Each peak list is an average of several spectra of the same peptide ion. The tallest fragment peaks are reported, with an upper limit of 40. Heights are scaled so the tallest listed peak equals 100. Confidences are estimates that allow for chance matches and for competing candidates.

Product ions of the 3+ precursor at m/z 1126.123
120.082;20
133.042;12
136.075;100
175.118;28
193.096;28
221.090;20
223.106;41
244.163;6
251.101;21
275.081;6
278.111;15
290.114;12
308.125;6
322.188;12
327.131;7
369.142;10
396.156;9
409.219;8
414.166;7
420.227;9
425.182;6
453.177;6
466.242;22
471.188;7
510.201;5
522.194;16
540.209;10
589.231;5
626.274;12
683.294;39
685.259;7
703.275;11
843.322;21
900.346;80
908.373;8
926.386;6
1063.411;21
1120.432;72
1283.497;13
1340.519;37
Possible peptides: {"SYYGSYYGGLGYGC(+57.02)GGFGGLGYGYGC(+57.02)GC(+57.02)GSFR": 0.90}
Monoisotopic mass: 3375.3485 Da
Cleavages seen: 15 of 31
From protein: Keratin-associated protein 19-3 (KRTAP19-3, Q7Z4W3)
Position in protein: 2-33
Residues whose order the peaks leave open: S1-Y2, S5-L20
Fragment assignments: 175.118 (y1+) | 322.188 (y2+) | 409.219 (y3+) | 466.242 (y4+) | 626.274 (y5+) | 683.294 (y6+) | 843.322 (y7+) | 900.346 (y8+) | 1063.411 (y9+) | 1120.432 (y10+) | 1283.497 (y11+) | 1340.519 (y12+) | 251.101 (b2+) | 414.166 (b3+) | 471.188 (b4+) | 396.156 (b3-H2O+) | 453.177 (b4-H2O+) | 540.209 (b5-H2O+) | 703.275 (b6-H2O+) | 223.106 (a2+) | 193.096 (int YG-CO) | 221.090 (int YG) | 275.081 (int GC(+57.02)G) | 278.111 (int YGG) | 290.114 (int YGS-H2O) | 308.125 (int YGS) | 327.131 (int YY) | 120.082 (F immonium) | 133.042 (C(cam) immonium) | 136.075 (Y immonium)

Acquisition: This sample is of Homo sapiens origin. Fragmentation used: HCD.